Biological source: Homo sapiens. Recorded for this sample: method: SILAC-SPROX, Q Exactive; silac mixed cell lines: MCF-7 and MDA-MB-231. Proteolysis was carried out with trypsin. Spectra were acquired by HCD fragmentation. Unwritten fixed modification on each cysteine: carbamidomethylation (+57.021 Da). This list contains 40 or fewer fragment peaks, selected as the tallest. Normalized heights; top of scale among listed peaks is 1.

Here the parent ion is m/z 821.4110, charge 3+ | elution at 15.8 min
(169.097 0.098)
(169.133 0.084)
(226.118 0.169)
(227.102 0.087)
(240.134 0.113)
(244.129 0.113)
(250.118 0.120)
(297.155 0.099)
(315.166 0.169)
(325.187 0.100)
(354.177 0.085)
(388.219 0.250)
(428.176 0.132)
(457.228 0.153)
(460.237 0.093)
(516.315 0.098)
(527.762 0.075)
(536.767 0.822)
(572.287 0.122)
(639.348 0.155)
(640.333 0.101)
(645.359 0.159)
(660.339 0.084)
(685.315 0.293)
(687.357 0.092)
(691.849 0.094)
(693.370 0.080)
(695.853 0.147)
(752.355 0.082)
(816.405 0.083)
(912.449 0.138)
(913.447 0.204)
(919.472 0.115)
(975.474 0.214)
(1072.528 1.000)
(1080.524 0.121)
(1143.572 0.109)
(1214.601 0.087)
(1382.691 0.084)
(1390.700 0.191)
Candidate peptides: {"DKAPVQPQ(+0.98)QSPAAAPGGTDEKPSGK": 0.50, "DKAPVQPQQ(+0.98)SPAAAPGGTDEKPSGK": 0.35}
Organism: Homo sapiens
Labelled peaks (top candidate): 169.097 [internal AP]; 226.118 [b2-H2O]; 227.102 [b2-NH3]; 240.134 [internal PAA]; 244.129 [b2]; 297.155 [b3-H2O]; 315.166 [b3]; 325.187 [internal PVQ]; 388.219 [y4]; 428.176 [internal PGGTD]; 516.315 [y5]; 527.762 [y11-H2O 2+]; 536.767 [y11 2+]; 572.287 [y12 2+]; 639.348 [b6]; 645.359 [y6]; 660.339 [b13 2+]; 691.849 [y15 2+]; 695.853 [b14 2+]; 912.449 [y19 2+]; 975.474 [y10]; 1072.528 [y11]; 1080.524 [b10]; 1143.572 [y12]; 1214.601 [y13]; 1382.691 [y15]; 1390.700 [b14]